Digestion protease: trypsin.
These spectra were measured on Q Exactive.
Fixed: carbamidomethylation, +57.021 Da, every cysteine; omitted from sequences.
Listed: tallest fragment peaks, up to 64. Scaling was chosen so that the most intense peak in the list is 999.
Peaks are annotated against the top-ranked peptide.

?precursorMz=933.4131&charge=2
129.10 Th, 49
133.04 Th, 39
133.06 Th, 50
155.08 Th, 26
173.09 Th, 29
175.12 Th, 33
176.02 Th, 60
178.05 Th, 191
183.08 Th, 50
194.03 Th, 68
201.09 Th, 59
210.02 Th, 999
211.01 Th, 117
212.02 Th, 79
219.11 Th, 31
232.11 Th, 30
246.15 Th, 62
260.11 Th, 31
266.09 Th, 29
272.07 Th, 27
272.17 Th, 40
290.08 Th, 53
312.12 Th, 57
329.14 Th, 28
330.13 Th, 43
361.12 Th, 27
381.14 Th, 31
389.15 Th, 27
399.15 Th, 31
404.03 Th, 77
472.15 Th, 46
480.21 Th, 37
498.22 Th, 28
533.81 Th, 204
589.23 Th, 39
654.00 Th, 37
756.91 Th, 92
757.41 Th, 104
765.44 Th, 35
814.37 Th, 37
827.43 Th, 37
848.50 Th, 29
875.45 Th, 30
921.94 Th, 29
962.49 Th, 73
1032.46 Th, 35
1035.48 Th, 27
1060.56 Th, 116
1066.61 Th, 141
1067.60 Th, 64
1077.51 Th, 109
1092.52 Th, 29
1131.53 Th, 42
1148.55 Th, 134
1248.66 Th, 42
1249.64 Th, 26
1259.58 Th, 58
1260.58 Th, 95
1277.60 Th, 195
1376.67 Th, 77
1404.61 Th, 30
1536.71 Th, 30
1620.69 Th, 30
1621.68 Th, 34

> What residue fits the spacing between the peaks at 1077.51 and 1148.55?
The difference is 71.04, which corresponds to alanine (A), residue mass 71.04.

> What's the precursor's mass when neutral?
1864.812 Da, where the mass equals 2 times (m/z − 1.00728).

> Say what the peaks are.
133.04 -> C(cam) immonium | 133.06 -> y1 | 173.09 -> a2 | 183.08 -> b2-H2O | 201.09 -> b2 | 246.15 -> y2 | 312.12 -> b3-H2O | 330.13 -> b3 | 361.12 -> AEC internal | 389.15 -> ECV internal | 472.15 -> b4-H2O | 589.23 -> b5 | 875.45 -> y8 | 962.49 -> y9 | 1077.51 -> y10 | 1131.53 -> y11-NH3 | 1148.55 -> y11 | 1259.58 -> y12-H2O | 1260.58 -> y12-NH3 | 1277.60 -> y12 | 1376.67 -> y13 | 1404.61 -> b13 | 1536.71 -> y14 | 1620.69 -> b15

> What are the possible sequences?
EAECVEADSGRLSSELN
Certainty: 0.99

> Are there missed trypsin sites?
The chain stayed uncut after R11, which makes 1.